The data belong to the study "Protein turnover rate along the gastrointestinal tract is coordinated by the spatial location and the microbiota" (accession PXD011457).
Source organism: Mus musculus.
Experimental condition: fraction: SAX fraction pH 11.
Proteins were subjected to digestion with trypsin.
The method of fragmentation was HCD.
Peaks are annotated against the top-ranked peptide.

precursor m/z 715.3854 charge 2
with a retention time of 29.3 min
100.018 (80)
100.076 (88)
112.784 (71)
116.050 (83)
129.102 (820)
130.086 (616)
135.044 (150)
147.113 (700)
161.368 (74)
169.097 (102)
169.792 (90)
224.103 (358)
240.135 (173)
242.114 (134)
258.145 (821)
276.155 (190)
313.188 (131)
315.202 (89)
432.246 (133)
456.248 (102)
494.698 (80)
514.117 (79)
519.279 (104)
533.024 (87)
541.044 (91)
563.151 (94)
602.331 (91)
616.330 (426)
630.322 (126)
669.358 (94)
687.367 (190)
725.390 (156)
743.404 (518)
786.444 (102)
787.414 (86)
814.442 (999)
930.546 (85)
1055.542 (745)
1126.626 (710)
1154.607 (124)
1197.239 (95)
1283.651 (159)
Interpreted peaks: 814.442 (b8) | 258.145 (y2-H2O) | 129.102 (y1-H2O) | 1055.542 (b11) | 1126.626 (a12) | 147.113 (y1) | 130.086 (y1-NH3) | 743.404 (b7) | 616.330 (y6) | 224.103 (internal PSG-H2O) | 276.155 (y2) | 687.367 (y7) | 1283.651 (b13) | 725.390 (b7-H2O) | 242.114 (internal PSG) | 432.246 (y4) | 630.322 (b6) | 1154.607 (b12) | 519.279 (y5) | 786.444 (a8) | 169.097 (internal AP) | 456.248 (b9++) | 669.358 (y7-H2O)
Matches: {"ESSRAVIAPSGVEK": "confident, 99%"}
Molecular formula: C60H104N18O22
Mass error: -0.7 ppm
Intensity explained: 82%
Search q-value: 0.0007
From protein: NADH dehydrogenase [ubiquinone] 1 beta subcomplex subunit 11, mitochondrial (Ndufb11, O09111)
Protein positions: 30-43
Protein's organism: Mus musculus
Neutral mass: 1428.756 Da
Order not shown by the fragments: E1-V6